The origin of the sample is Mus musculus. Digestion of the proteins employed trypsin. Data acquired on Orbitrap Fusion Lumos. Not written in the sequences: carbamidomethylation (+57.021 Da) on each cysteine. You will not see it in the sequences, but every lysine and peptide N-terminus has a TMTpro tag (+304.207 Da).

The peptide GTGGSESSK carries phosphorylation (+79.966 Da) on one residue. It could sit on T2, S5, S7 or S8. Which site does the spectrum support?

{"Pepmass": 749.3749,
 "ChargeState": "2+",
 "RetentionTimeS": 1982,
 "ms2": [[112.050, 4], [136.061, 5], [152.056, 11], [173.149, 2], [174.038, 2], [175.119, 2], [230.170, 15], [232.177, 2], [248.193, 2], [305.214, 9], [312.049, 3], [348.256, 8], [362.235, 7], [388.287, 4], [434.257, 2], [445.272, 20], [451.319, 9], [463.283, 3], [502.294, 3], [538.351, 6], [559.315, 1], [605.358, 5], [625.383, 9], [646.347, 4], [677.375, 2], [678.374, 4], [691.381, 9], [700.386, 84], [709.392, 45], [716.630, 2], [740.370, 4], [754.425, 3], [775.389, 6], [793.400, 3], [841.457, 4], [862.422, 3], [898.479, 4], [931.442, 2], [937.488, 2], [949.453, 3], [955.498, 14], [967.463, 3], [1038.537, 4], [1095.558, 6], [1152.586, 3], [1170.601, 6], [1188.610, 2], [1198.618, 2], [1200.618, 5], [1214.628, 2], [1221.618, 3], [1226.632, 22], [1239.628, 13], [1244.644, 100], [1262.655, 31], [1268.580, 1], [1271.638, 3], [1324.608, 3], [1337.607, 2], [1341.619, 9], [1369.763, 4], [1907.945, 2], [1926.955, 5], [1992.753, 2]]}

There is a fit between y5+ at 841.457, y6+ at 898.479 and y7+ at 955.498 and T2, and none between y5+ at 841.457, y6+ at 898.479 and y7+ at 955.498 and S5. Localization to T2 is in line with y3+ at 625.383, y5+ at 841.457 and y7+ at 955.498; localization to S7 is not. Placement on T2 fits y2+ at 538.351, y3+ at 625.383 and y7+ at 955.498; placement on S8 does not. The modification is located at T2, i.e. GT[Phospho]GGSESSK.

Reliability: 0.99
Identified fragments: whole tag = 305.214 | b1+ = 362.235 | b2-H3PO4+ = 445.272 | y1+ = 451.319 | b3-H3PO4+ = 502.294 | y2+ = 538.351 | b4-H3PO4+ = 559.315 | y3+ = 625.383 | b5-H3PO4+ = 646.347 | parent-H3PO4++ = 700.386 | parent-H2O++ = 740.370 | y4+ = 754.425 | b6-H3PO4+ = 775.389 | y5+ = 841.457 | b7-H3PO4+ = 862.422 | y6+ = 898.479 | y7-H2O+ = 937.488 | b8-H3PO4+ = 949.453 | y7+ = 955.498 | y8-H3PO4+ = 1038.537